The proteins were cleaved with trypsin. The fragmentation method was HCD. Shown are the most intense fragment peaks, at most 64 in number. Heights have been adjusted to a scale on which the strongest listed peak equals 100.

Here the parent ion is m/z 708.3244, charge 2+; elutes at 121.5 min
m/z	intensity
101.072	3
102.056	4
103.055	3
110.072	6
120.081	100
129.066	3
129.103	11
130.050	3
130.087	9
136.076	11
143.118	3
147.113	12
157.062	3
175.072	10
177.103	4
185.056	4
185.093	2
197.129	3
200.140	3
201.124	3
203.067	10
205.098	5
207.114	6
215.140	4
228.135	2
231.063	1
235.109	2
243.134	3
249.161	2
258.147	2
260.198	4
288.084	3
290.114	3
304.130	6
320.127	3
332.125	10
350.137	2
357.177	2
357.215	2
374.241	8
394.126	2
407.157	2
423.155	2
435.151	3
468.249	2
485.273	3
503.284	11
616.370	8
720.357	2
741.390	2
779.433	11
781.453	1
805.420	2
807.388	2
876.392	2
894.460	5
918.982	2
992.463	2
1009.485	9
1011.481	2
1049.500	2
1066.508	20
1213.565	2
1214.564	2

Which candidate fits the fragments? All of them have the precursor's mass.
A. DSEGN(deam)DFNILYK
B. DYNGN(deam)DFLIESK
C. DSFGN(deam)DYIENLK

Answer: C, DSFGN(deam)DYIENLK.

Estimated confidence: confident
Peaks accounted for:
102.056: immonium E
120.081: immonium F
129.103: y1-H2O
130.087: y1-NH3
136.076: immonium Y
147.113: y1
175.072: a2
177.103: FG-CO internal
185.056: b2-H2O
200.140: NL-CO internal
203.067: b2
205.098: FG internal
207.114: SF-CO internal
215.140: IE-CO internal
228.135: NL internal
231.063: N(deam)D internal
235.109: SF internal
243.134: IE internal
260.198: y2
288.084: GN(deam)D internal
320.127: FGN(deam) internal
332.125: b3-H2O
350.137: b3
357.177: IEN internal
357.215: y3-NH3
374.241: y3
394.126: N(deam)DY internal
407.157: b4
435.151: FGN(deam)D internal
485.273: y4-H2O
503.284: y4
616.370: y5
779.433: y6
894.460: y7
992.463: y8-NH3
1009.485: y8
1066.508: y9